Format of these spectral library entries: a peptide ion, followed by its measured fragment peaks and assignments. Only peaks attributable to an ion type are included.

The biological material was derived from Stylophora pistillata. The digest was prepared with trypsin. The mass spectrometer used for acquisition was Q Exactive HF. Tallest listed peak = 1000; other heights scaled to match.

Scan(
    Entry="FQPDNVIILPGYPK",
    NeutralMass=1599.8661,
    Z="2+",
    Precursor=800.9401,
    mz_values=[120.08,129.10,136.08,147.11,213.09,227.17,244.17,259.11,276.13,318.15,327.13,426.20,431.23,539.28,561.30,652.37,654.86,663.38,674.39,787.47,900.56,999.62,1113.67,1228.69,1325.75],
    intensity_values=[1000,170,221,102,63,51,340,158,382,62,271,280,47,206,756,201,63,99,248,304,392,98,130,55,567],
    assignment=["imm. F","y1-H2O","imm. Y","y1","int PD","int II","y2","b2-NH3","b2","int PGY","int PDN","int PDNV","int LPGY","int PDNVI","y5","int PDNVII","y12-NH3(2+)","y12(2+)","y6","y7","y8","y9","y10","y11","y12"]
)
Confidence: very high

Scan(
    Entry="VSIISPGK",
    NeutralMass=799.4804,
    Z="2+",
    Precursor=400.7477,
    mz_values=[129.10,130.09,147.11,159.11,169.10,173.13,185.09,186.12,187.11,199.18,201.12,204.13,227.18,242.11,282.18,283.18,301.19,314.21,370.21,388.22,483.29,501.30,614.39,683.41,701.42],
    intensity_values=[104,25,61,332,45,96,40,21,217,107,109,134,40,26,96,52,1000,41,63,624,39,380,404,47,685],
    assignment=["y1-H2O","y1-NH3","y1","a2","b2-H2O","int SI-CO","int SP","y2-H2O","b2","int II-CO","int SI","y2","int II","int SPG","b3-H2O","y3-H2O","y3","int SII","y4-H2O","y4","y5-H2O","y5","y6","y7-H2O","y7"]
)
Confidence: very high